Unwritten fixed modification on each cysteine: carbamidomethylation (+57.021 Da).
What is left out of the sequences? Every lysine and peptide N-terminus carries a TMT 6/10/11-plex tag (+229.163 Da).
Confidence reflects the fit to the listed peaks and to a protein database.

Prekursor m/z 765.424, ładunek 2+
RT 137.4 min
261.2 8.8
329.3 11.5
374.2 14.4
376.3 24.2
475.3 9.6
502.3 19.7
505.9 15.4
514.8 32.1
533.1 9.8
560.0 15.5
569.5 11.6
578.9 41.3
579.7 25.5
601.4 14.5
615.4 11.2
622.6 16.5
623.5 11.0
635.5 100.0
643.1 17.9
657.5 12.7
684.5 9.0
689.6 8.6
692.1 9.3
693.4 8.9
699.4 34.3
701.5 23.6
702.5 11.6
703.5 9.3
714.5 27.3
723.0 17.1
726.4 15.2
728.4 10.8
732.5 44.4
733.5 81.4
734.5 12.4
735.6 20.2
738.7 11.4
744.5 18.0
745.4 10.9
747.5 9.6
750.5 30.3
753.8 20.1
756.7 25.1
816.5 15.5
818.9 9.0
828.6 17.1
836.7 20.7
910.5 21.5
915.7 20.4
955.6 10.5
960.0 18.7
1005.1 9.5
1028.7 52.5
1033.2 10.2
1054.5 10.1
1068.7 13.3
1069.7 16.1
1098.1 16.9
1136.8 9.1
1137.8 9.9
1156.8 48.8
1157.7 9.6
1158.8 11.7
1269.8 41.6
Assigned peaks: 261.2: y2, 374.2: y3, 502.3: y4, 615.4: y5, 816.5: y7, 601.4: b3, 714.5: b4, 828.6: b5, 915.7: b6, 1028.7: b7, 1156.8: b8, 1269.8: b9, 684.5: y6-H2O, 756.7: p-H2O++, 1157.7: b8 13C
Leading candidate: EEIINSLQLQN
Match probability: 99%
Alternatives: none found
Share of listed intensity explained: 26%
Cleavages seen: 7 of 10
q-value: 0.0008

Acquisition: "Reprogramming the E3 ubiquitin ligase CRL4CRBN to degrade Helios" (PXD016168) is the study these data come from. The sample material stems from Homo sapiens. Conditions of this sample: run type: fraction series; strain: Jurkat; material: cells; health: T-cell acute lymphoblastic leukemia cell line; time: 4 hours; tmt channels: vehicle (DMSO) x3, ALV1 1 µM, ALV2 1 µM; fraction: 18. The digest was prepared with trypsin. Data were collected with CID fragmentation on Orbitrap Fusion Lumos. Low-resolution MS/MS; allow 0.5 m/z on fragment masses.